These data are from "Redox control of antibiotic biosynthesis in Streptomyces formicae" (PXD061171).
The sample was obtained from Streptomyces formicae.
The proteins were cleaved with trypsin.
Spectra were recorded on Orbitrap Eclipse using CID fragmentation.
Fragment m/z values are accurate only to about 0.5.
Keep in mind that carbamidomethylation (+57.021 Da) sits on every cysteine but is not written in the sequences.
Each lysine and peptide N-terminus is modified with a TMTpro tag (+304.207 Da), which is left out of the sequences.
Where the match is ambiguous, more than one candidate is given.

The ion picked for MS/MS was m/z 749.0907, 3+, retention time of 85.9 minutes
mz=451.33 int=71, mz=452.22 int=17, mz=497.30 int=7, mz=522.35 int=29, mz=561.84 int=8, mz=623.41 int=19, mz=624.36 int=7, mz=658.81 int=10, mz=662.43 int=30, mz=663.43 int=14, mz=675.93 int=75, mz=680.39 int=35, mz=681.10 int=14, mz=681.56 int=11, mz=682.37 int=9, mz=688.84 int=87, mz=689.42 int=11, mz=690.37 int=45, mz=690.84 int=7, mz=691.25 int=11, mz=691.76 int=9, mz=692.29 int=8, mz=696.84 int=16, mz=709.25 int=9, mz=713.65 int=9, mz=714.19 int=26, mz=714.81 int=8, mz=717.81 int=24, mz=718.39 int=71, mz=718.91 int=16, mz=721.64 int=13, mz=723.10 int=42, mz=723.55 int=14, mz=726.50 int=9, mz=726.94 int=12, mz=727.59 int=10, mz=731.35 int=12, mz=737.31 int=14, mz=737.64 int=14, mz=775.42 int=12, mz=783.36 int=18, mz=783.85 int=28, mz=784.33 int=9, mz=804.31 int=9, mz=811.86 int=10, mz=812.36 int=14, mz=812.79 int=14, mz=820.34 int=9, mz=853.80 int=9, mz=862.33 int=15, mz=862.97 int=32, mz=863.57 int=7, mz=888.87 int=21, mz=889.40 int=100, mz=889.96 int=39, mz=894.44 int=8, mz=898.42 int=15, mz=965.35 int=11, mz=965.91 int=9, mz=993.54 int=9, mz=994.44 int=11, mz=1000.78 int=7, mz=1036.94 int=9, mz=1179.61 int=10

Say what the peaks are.
ion	m/z
y1	451.33
y2	522.35
y3	623.41
y4	680.39
b5	894.44
b6	993.54
b6^2	497.30
b8	1179.61
b11^2	726.94
b12^2	783.36
b13^2	811.86
y1 isotope	452.22
y3 isotope	624.36

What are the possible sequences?
SELFIVEGDSALGTAK
Confidence: secure, 99%

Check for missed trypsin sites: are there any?
Count: 0.

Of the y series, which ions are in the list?
y1, y2, y3 and y4.

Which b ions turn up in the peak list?
b5, b6, b8, b11, b12 and b13.

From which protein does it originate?
DNA topoisomerase (ATP-hydrolyzing) (KY5_5956, A0A291QHL7), residues 480 to 495; it is shared, with other genes numbering 1.